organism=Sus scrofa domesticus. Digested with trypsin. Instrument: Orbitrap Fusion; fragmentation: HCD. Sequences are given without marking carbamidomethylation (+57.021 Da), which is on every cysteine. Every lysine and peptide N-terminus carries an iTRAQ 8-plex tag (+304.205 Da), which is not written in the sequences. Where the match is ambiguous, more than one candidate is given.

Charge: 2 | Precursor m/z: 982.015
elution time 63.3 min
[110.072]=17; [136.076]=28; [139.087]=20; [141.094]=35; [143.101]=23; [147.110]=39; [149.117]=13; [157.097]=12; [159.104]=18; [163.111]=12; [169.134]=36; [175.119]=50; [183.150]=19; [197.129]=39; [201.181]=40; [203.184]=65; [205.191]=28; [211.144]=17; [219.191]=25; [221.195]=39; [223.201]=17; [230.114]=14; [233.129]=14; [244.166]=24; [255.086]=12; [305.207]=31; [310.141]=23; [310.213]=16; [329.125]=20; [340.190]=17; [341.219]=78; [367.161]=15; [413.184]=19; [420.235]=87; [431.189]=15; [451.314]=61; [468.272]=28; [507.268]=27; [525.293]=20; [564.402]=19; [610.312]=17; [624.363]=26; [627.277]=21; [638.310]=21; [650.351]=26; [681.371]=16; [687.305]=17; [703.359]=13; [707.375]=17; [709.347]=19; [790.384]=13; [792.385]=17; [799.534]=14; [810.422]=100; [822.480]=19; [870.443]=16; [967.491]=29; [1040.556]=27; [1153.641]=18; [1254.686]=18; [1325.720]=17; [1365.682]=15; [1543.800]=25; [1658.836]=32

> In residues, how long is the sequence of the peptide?
16 residues.

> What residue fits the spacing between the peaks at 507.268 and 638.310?
A difference of 131.042 is observed; it matches methionine (M), residue mass 131.040.

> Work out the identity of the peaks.
136.08 [imm. Y], 175.12 [y1], 420.24 [b1], 507.27 [b2], 610.31 [a3], 638.31 [b3], 709.35 [b4], 792.39 [b5-H2O], 870.44 [y8], 1040.56 [y10], 1153.64 [y11], 1254.69 [y12], 1325.72 [y13], 1543.80 [y15]

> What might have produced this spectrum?
#1 DSMATLGLAAYGYGIR (high)

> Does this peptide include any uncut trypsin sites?
Zero.

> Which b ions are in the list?
b1, b2, b3 and b4.

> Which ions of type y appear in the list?
y1, y8, y10, y11, y12, y13 and y15.

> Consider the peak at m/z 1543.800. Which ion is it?
The ion y15 gives the peak at m/z 1543.800; it corresponds to the last 15 residues (SMATLGLAAYGYGIR), charge 1+.